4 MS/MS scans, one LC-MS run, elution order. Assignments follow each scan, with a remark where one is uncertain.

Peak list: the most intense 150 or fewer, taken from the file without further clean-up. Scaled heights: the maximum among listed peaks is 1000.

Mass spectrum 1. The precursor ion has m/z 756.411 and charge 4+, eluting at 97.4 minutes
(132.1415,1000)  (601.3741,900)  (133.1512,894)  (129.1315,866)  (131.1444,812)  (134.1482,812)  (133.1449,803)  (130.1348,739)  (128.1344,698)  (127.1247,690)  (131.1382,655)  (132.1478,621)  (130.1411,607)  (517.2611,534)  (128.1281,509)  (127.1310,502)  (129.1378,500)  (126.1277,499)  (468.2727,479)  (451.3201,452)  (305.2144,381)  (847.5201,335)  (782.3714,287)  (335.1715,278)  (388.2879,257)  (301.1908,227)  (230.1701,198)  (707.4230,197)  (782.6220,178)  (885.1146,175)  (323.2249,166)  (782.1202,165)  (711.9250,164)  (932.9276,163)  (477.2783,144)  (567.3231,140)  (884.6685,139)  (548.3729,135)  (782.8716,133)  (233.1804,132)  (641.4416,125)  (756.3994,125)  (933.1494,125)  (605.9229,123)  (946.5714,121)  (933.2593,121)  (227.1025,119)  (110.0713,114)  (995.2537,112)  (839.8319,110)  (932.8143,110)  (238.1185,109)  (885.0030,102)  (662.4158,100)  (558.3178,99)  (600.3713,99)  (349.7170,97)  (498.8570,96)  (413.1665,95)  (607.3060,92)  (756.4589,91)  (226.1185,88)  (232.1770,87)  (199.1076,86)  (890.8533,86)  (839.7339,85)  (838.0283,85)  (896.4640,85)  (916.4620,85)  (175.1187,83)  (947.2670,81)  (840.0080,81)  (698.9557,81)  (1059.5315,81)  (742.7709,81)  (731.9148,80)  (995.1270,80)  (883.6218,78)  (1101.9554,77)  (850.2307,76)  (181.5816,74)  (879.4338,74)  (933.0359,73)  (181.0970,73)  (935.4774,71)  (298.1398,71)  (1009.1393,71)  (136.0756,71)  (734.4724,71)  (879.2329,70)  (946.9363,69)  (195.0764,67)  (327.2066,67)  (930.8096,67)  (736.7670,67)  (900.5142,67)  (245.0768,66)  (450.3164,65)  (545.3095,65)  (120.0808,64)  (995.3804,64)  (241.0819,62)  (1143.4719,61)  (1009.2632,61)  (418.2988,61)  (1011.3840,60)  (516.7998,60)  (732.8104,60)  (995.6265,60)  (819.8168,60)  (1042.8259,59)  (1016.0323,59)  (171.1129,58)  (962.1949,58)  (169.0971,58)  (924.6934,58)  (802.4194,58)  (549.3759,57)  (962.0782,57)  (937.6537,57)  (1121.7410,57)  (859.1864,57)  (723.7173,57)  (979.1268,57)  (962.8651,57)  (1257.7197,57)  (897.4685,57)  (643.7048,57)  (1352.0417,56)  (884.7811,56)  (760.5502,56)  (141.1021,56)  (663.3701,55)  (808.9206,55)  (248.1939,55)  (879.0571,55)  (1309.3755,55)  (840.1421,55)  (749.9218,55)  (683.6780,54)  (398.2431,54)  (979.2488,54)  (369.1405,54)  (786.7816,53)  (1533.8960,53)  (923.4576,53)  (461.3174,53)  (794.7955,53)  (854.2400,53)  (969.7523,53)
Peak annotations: 451.3201 y1 +K(+304.21), 883.6218 y2 +K(+304.21), 498.8570 y3++ +L, 605.9229 y5++ +TL, 641.4416 y6++ +A, 698.9557 y7++ +D, 734.4724 y8++ +A, 847.5201 y10++ +PE, 946.5714 y12++ +PT, 461.3174 b1 +(+304.21)-R, 601.3741 b3-H3PO4, 301.1908 b3-H3PO4++, 349.7170 b4-H3PO4++, 398.2431 b5-H3PO4++, 517.2611 b7-H3PO4++, 731.9148 parent-H3PO4++++, 298.1398 int PEA, 413.1665 int PEAD, 305.2144 whole tag, 126.1277 tag reporter, 127.1247 tag reporter, 127.1310 tag reporter, 128.1281 tag reporter, 128.1344 tag reporter, 129.1315 tag reporter, 129.1378 tag reporter, 130.1348 tag reporter, 130.1411 tag reporter, 131.1382 tag reporter, 131.1444 tag reporter, 132.1415 tag reporter, 132.1478 tag reporter, 133.1449 tag reporter, 133.1512 tag reporter, 134.1482 tag reporter
Proposed sequence: (+304.21)-RAS(+79.97)PPGT(+79.97)PTPEADATLLK(+304.21)K(+304.21) - 95%
Mods: a TMTpro tag on the N-terminus, phosphorylation on S3, phosphorylation on T7, a TMTpro tag on K18 and a TMTpro tag on K19 | Protein: GTP-binding protein REM 2 (REM2, Q8IYK8) | Protein's organism: Homo sapiens | Measured neutral mass: 3021.615 Da

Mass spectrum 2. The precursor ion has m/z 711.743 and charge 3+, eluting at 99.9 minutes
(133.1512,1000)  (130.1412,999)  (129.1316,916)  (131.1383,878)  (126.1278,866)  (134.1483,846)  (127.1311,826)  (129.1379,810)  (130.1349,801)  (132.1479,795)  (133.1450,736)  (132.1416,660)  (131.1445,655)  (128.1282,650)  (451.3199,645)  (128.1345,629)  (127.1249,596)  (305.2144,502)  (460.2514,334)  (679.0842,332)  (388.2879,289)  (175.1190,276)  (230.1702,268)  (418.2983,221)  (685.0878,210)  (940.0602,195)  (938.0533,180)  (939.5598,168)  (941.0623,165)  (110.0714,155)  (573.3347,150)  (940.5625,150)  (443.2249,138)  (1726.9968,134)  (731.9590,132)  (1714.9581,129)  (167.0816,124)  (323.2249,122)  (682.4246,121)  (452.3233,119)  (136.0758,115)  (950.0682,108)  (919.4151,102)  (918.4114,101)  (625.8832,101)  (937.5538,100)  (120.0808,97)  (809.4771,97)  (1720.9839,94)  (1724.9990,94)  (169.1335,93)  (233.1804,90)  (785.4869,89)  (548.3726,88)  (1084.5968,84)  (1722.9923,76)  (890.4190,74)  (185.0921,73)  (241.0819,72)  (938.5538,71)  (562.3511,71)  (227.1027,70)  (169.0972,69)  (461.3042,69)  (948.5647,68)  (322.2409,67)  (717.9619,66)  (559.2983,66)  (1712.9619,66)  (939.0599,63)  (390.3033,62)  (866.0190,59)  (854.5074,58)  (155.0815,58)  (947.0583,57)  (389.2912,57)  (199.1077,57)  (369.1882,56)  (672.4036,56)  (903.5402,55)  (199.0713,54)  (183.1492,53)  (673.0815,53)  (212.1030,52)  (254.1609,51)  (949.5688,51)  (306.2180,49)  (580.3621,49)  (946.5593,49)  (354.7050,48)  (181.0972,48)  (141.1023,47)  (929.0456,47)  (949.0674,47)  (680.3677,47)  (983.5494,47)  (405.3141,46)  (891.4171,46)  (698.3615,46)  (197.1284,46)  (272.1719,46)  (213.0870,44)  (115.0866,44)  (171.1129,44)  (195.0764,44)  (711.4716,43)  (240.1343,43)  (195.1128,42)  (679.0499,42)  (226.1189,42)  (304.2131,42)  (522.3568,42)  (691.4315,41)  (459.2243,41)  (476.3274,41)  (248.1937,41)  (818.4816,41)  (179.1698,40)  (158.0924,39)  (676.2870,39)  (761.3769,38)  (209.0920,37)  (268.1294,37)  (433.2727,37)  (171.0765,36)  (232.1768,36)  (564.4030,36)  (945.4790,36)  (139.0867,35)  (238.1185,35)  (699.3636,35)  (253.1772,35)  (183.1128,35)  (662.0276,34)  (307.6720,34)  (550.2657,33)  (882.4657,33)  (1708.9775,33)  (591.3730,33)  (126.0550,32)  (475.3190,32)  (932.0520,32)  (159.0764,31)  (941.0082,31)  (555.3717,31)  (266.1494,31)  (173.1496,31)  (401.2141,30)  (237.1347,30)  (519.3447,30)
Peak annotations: 175.1190 y1 +R, 460.2514 y4 +PST, 573.3347 y5 +I, 672.4036 y6 +V, 785.4869 y7 +L, 418.2983 b1 +(+304.21)-I, 519.3447 b2 +T, 476.3274 b3++ +K(+304.21), 591.3730 b5++ +TE, 158.0924 y1-NH3, 443.2249 y4-NH3, 854.5074 y8-H3PO4, 983.5494 y9-H3PO4, 1084.5968 y10-H3PO4, 809.4771 y12-H3PO4++, 625.8832 b6-H3PO4++, 682.4246 b7-H3PO4++, 731.9590 b8-H3PO4++, 390.3033 a1, 679.0842 parent-H3PO4+++, 305.2144 whole tag, 126.1278 tag reporter, 127.1249 tag reporter, 127.1311 tag reporter, 128.1282 tag reporter, 128.1345 tag reporter, 129.1316 tag reporter, 129.1379 tag reporter, 130.1349 tag reporter, 130.1412 tag reporter, 131.1383 tag reporter, 131.1445 tag reporter, 132.1416 tag reporter, 132.1479 tag reporter, 133.1450 tag reporter, 133.1512 tag reporter, 134.1483 tag reporter, 306.2180 whole tag isotope
Proposed sequence: (+304.21)-ITK(+304.21)TES(+79.97)LVIPSTR - 98%
Mods: a TMTpro tag on the N-terminus, a TMTpro tag on K3 and phosphorylation on S6 | Protein: Phosphofurin acidic cluster sorting protein 2 (PACS2, Q86VP3) | Protein's organism: Homo sapiens | Measured neutral mass: 2132.207 Da

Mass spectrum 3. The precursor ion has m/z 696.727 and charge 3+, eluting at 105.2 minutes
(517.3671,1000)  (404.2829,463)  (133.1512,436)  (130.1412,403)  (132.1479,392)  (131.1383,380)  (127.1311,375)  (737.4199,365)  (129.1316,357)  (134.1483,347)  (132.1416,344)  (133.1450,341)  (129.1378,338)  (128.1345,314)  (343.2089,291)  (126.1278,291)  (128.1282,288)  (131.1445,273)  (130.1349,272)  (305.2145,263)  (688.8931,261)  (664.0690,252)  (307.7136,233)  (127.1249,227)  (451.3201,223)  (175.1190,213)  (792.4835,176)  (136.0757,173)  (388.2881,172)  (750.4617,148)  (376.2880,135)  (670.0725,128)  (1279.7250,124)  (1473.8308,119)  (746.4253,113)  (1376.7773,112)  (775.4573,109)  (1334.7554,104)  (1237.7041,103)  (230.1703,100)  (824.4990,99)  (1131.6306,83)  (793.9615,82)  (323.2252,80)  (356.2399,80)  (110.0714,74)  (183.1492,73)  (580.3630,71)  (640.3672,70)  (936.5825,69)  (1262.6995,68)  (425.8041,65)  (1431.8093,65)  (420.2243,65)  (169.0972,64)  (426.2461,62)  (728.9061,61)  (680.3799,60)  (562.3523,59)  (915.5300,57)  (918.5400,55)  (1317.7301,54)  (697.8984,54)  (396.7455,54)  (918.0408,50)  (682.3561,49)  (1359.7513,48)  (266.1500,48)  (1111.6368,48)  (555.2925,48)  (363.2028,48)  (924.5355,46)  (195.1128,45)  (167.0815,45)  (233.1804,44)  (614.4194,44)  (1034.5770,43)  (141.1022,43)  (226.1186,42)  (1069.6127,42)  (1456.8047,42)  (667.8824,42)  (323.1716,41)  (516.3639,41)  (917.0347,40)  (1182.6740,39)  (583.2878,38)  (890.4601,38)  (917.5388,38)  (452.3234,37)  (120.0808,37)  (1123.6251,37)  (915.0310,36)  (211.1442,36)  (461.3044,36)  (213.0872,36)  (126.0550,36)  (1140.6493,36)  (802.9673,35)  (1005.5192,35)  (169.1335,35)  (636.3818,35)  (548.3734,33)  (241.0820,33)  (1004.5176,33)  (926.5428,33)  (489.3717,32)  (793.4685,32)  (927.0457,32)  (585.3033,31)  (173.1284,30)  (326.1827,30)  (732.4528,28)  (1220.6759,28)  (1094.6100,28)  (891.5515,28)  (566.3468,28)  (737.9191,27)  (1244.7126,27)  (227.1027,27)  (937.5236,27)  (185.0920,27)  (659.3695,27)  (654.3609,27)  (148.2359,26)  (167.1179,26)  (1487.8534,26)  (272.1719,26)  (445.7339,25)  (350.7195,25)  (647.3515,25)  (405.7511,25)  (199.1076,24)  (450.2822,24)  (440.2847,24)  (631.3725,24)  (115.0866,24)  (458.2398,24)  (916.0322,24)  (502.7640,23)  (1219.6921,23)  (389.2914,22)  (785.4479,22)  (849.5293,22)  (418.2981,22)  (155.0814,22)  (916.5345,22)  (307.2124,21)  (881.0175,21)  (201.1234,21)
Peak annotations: 175.1190 y1 +R, 343.2089 y3 +PA, 890.4601 y7, 445.7339 y7++, 404.2829 b1 +(+304.21)-V, 517.3671 b2 +L, 614.4194 b3 +P, 936.5825 b7, 326.1827 y3-NH3, 426.2461 y4-H3PO4, 792.4835 y7-H3PO4, 396.7455 y7-H3PO4++, 891.5515 y8-H3PO4, 1111.6368 y10-H3PO4, 1182.6740 y11-H3PO4, 1279.7250 y12-H3PO4, 640.3672 y12-H3PO4++, 1376.7773 y13-H3PO4, 688.8931 y13-H3PO4++, 1473.8308 y14-H3PO4, 737.4199 y14-H3PO4++, 793.9615 y15-H3PO4++, 824.4990 b13-H3PO4++, 376.2880 a1, 489.3717 a2, 664.0690 parent-H3PO4+++, 141.1022 int PA-CO, 167.1179 int PP-CO, 169.0972 int PA, 183.1492 int LP-CO, 195.1128 int PP, 211.1442 int LP, 226.1186 int PAG, 266.1500 int PPA, 323.1716 int PPAG, 363.2028 int PPPA, 420.2243 int PPPAG, 583.2878 int PPPAGY, 585.3033 int PPAGYV, 136.0757 imm. Y, 305.2145 whole tag, 126.1278 tag reporter, 127.1249 tag reporter, 127.1311 tag reporter, 128.1282 tag reporter, 128.1345 tag reporter, 129.1316 tag reporter, 129.1378 tag reporter, 130.1349 tag reporter, 130.1412 tag reporter, 131.1383 tag reporter, 131.1445 tag reporter, 132.1416 tag reporter, 132.1479 tag reporter, 133.1450 tag reporter, 133.1512 tag reporter, 134.1483 tag reporter, 737.9191 y14-H3PO4++ isotope
Proposed sequence: (+304.21)-VLPPPAGYVPIRT(+79.97)PAR - 99%
Mods: a TMTpro tag on the N-terminus and phosphorylation on T13 | Protein: Splicing factor 3B subunit 1 (SF3B1, O75533) | Protein's organism: Homo sapiens | Measured neutral mass: 2087.159 Da

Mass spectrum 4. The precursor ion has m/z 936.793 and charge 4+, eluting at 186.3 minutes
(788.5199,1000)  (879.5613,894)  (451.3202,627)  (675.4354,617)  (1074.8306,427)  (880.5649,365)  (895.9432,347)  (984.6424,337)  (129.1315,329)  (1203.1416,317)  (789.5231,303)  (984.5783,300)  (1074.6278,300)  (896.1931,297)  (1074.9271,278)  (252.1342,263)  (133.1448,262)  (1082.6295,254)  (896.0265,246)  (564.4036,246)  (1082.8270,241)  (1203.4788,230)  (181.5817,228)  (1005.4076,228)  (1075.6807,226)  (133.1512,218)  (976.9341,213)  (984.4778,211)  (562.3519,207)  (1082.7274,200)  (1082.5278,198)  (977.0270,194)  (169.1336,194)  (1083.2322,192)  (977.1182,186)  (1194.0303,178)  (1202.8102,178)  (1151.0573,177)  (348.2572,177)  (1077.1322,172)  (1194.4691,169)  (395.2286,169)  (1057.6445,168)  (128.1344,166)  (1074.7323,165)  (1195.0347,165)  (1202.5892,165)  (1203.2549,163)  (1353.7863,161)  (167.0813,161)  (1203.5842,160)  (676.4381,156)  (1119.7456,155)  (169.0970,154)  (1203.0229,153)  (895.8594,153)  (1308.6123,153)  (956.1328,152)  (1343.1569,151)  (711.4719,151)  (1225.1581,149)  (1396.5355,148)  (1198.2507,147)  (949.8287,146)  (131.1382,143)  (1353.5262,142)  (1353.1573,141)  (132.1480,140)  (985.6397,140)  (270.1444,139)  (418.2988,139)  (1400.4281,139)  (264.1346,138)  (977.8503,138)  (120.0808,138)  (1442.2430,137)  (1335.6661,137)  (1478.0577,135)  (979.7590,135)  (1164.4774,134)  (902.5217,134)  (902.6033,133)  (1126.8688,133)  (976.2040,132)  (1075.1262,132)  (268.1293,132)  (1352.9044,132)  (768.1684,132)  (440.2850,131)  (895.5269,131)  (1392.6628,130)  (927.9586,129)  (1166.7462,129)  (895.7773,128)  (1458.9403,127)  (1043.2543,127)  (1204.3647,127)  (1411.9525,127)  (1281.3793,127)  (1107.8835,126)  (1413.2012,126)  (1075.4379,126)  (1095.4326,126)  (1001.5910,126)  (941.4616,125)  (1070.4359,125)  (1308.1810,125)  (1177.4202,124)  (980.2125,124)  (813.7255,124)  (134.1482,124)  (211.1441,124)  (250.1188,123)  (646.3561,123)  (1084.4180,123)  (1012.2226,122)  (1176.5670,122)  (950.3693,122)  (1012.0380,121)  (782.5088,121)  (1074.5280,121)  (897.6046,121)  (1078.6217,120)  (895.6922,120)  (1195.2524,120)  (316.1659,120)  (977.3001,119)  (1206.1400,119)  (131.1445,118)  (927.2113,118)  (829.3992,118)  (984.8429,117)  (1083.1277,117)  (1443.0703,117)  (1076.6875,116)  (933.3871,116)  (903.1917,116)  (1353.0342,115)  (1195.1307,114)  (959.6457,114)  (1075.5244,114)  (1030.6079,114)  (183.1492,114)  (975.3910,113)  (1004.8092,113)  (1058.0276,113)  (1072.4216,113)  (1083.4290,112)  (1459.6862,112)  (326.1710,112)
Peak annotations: 451.3202 y1 +K(+304.21), 564.4036 y2 +L, 711.4719 y3 +F, 782.5088 y4 +A, 879.5613 y5 +P, 440.2850 y5++, 1075.6807 y7 +PV, 418.2988 b1 +(+304.21)-L, 562.3519 b3 +GS, 675.4354 b4 +L, 788.5199 b5 +L, 984.6424 b7 +PV, 984.5783 y16-NH3++, 1166.7462 b9-H3PO4, 252.1342 int PAT-H2O, 270.1444 int PAT, 316.1659 int PAF, 395.2286 int LPSP, 120.0808 imm. F, 128.1344 tag reporter, 129.1315 tag reporter, 131.1382 tag reporter, 131.1445 tag reporter, 132.1480 tag reporter, 133.1448 tag reporter, 133.1512 tag reporter, 134.1482 tag reporter, 676.4381 b4 isotope, 789.5231 b5 isotope, 880.5649 y5 isotope, 985.6397 b7 isotope, 1076.6875 y7 isotope
Proposed sequence: (+304.21)-LGSLLPVLS(+79.97)PTSLPSPLPATLETPVPAFLK(+304.21) - 60%; else (+304.21)-LGSLLPVLSPTSLPS(+79.97)PLPATLETPVPAFLK(+304.21) - 10%; else (+304.21)-LGSLLPVLSPTSLPSPLPATLET(+79.97)PVPAFLK(+304.21) - 10%; else none of these - 20%
Positional isomers that this scan does not fully resolve.
Measured neutral mass: 3743.143 Da

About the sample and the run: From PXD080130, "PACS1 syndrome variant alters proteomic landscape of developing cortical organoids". The biological material was derived from Homo sapiens. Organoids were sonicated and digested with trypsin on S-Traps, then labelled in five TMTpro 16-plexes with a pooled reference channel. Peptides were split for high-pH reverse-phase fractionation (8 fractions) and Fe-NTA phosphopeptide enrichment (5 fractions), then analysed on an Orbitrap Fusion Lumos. The sample: material: cortical organoids. Proteins were cut into peptides with trypsin. Acquisition details: instrument Orbitrap Fusion Lumos, fragmentation HCD.